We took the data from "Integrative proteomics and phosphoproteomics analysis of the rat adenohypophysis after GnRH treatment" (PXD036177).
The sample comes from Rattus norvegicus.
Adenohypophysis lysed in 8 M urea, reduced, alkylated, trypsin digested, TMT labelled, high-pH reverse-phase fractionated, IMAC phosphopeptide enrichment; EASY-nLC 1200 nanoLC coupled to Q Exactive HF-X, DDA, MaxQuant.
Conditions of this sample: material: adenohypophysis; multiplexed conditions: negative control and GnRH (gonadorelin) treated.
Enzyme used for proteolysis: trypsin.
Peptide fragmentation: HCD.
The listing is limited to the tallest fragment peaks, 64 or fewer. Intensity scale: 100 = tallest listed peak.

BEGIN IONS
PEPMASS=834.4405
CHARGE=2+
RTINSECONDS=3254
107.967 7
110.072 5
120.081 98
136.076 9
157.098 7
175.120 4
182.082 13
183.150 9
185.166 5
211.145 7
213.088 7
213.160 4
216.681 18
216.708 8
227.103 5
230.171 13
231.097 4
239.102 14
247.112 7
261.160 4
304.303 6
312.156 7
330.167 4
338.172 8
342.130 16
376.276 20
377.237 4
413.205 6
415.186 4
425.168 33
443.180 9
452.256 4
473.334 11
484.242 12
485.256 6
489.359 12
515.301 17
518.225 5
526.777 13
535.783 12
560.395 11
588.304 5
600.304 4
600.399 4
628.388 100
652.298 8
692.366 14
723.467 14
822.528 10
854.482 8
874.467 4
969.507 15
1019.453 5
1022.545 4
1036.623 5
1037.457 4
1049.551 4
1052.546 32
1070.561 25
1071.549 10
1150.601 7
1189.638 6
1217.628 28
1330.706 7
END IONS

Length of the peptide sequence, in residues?
Its length is 13 residues.

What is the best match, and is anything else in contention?
#1 [TMT6plex]-DGLLPEDTFIVGY, probability 99%

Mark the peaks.
628.388 is b4, 120.081 is imm(F), 1052.546 is b8-H2O, 1217.628 is b9, 1070.561 is b8, 515.301 is b3, 342.130 is int PED, 969.507 is b7, 239.102 is y2, 230.171 is whole tag, 182.082 is y1, 136.076 is imm(Y), 183.150 is int LP-CO, 443.180 is int PEDT, 854.482 is b6, 338.172 is y3, 1330.706 is b10, 211.145 is int LP, 157.098 is int VG, 1189.638 is a9, 185.166 is int IV-CO, 227.103 is int PE, 213.160 is int IV, 261.160 is int FI